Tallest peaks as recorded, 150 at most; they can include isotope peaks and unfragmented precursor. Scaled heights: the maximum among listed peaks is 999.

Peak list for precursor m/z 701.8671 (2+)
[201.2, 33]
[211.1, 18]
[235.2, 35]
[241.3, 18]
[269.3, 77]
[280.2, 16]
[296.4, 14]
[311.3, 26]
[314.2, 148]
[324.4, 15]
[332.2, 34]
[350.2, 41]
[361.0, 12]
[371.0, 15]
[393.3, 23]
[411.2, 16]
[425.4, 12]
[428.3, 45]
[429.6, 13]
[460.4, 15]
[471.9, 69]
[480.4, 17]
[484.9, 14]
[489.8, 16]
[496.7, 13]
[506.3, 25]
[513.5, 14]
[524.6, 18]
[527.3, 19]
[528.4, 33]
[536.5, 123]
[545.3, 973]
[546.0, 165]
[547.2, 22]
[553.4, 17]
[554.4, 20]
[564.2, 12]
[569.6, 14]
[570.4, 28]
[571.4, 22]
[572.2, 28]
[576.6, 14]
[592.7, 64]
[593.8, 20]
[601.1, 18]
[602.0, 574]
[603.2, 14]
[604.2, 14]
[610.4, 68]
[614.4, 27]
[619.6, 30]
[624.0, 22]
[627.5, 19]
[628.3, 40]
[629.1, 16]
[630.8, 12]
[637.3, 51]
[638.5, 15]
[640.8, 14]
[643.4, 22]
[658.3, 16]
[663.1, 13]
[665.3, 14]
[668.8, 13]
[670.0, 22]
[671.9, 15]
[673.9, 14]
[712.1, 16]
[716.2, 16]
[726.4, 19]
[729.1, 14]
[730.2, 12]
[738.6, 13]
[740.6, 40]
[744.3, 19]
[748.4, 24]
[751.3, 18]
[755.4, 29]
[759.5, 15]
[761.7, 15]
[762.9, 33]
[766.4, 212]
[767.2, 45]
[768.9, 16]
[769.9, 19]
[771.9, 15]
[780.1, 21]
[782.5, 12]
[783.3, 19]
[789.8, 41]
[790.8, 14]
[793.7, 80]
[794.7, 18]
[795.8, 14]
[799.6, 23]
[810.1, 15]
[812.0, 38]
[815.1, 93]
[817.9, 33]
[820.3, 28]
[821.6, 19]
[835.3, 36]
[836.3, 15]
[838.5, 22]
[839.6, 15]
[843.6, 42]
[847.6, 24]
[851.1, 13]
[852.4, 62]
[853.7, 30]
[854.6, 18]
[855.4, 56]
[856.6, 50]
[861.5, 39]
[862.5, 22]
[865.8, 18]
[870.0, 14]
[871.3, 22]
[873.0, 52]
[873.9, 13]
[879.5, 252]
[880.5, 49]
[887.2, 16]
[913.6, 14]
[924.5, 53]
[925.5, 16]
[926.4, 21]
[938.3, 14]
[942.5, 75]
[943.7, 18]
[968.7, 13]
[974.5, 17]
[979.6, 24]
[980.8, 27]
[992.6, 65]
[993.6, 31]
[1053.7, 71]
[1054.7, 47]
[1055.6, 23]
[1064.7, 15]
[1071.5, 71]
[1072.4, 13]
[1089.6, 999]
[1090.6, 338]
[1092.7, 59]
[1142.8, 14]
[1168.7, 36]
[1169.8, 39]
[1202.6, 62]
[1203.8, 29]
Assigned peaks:
y2 +SE 235.2
y3 +D 350.2
y5 +ME 610.4
y6 +R 766.4
y7 +I 879.5
y8 +I 992.6
y9 +P 1089.6
y9++ 545.3
y10 +L 1202.6
y10++ 602.0
b2 +SL 201.2
b3 +L 314.2
b7 793.7
b8 +M 924.5
b9 +E 1053.7
b10 +D 1168.7
y3-H2O 332.2
y6-H2O 748.4
y7-H2O 861.5
y9-H2O 1071.5
y9-H2O++ 536.5
b4-H2O 393.3
y6 isotope 767.2
b7 isotope 794.7
y7-H2O isotope 862.5
y7 isotope 880.5
b8 isotope 925.5
y8 isotope 993.6
b9 isotope 1054.7
y9-H2O isotope 1072.4
y9 isotope 1090.6
Likeliest peptide: SLLPIIRMEDSE [99%]
Modified residues: none
Chemical formula: C60H103N15O21S
Protein match: General negative regulator of transcription subunit 2 (not2, P87240)
Residues: 134-145
Precursor neutral mass: 1401.720 Da
Order taken from the database: S1-L2, S11-E12

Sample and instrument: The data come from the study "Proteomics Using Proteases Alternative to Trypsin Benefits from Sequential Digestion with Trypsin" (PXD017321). Biological source: Schizosaccharomyces pombe OY26. Sample conditions: strain: oy26; material: whole cell lysate; extract: in-gel digest with GluC. Proteins were proteolysed with Glu-C. Precursors were fragmented using CID; instrument: LTQ Orbitrap Elite. The fragment scans are low resolution (about ±0.5 m/z).